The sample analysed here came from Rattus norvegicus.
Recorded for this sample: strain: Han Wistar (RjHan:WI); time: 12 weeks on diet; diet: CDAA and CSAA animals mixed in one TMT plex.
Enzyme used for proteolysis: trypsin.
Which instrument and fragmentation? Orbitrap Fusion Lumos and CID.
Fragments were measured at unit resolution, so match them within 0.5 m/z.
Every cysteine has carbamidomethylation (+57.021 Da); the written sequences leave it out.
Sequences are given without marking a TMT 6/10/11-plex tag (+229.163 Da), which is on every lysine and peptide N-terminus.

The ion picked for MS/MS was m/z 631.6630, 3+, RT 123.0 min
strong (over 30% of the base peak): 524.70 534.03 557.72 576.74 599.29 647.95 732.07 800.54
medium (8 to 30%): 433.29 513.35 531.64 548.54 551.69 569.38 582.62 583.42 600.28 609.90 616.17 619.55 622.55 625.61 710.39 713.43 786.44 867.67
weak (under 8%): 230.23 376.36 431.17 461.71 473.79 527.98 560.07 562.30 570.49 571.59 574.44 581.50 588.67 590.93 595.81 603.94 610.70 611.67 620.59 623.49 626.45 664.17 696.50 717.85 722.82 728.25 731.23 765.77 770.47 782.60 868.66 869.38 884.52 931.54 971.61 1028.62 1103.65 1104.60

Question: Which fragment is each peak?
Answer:
y4+	431.17
y6+ +PA	599.29
y7+ +E	728.25
y8++ +H	433.29
y9++ +G	461.71
y11++ +GS	534.03
y12++ +G	562.30
y13++ +G	590.93
b3+ +VAL	513.35
b5+ +LS	713.43
b6+ +G	770.47
b8+ +GG	884.52
b9+ +S	971.61
b10+ +G	1028.62
b11++ +H	583.42
b12++ +E	647.95
b14++ +PA	732.07
b15++ +H	800.54
b16+++ +A	557.72
b17+++ +G	576.74
y7-H2O+	710.39
y11-H2O++	524.70
y6+ M+1	600.28

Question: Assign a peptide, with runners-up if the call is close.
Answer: VALLSGGGSGHEPAHAGF (confidence 0.99)

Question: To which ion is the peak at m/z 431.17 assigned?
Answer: Peak at m/z 431.17, assigned y4+: the last 4 residues (HAGF), charge 1+.

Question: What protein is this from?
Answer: Triokinase/FMN cyclase (Tkfc, Q4KLZ6), residues 49 to 66.